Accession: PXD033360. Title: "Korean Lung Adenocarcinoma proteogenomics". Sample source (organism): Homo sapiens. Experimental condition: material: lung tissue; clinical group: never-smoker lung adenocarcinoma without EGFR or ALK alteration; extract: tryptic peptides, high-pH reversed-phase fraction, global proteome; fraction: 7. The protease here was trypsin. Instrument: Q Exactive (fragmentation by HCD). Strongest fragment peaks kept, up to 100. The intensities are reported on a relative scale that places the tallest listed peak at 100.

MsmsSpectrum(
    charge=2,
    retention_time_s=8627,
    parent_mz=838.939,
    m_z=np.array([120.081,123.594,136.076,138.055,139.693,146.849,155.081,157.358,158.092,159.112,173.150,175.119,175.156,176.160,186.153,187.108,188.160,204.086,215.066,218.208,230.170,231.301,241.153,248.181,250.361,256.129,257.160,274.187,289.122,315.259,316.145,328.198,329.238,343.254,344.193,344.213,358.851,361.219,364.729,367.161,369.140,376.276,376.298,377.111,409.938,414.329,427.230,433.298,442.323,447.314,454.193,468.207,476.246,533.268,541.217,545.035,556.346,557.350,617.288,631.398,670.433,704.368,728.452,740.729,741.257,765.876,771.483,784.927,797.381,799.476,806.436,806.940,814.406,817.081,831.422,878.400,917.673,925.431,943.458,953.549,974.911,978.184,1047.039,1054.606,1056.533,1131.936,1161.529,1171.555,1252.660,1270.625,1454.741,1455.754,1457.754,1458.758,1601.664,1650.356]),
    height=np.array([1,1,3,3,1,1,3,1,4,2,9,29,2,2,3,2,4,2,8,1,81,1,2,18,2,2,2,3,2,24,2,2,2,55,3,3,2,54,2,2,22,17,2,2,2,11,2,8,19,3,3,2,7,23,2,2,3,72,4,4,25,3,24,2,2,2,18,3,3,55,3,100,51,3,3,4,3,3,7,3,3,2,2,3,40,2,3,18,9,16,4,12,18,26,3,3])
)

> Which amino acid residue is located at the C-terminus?
Arginine (R)

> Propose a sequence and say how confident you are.
1. [+229.1629]-LVDLEPGTM[+15.9949]DSVR (0.98)

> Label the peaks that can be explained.
158.092 is y1-NH3, 175.119 is y1, 230.170 is intact tag, 256.129 is int(PGT), 257.160 is y2-NH3, 274.187 is y2, 315.259 is a1, 343.254 is b1, 344.193 is y3-NH3, 361.219 is y3, 414.329 is a2, 442.323 is b2, 476.246 is y4, 557.350 is b3, 670.433 is b4, 771.483 is a5, 799.476 is b5, 806.940 is p-CH4SO++, 814.406 is y8-CH4SO, 878.400 is y8, 953.549 is b7, 1054.606 is b8, 1056.533 is y10-CH4SO, 1171.555 is y11-CH4SO, 1252.660 is b10-CH4SO, 1270.625 is y12-CH4SO

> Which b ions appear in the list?
b1, b2, b3, b4, b5, b7 and b8.

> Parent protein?
Tubulin beta-3 chain (TUBB3, Q13509), residues 65 to 77; number of other genes with the same peptide: 7.

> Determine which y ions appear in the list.
y1, y2, y3, y4 and y8.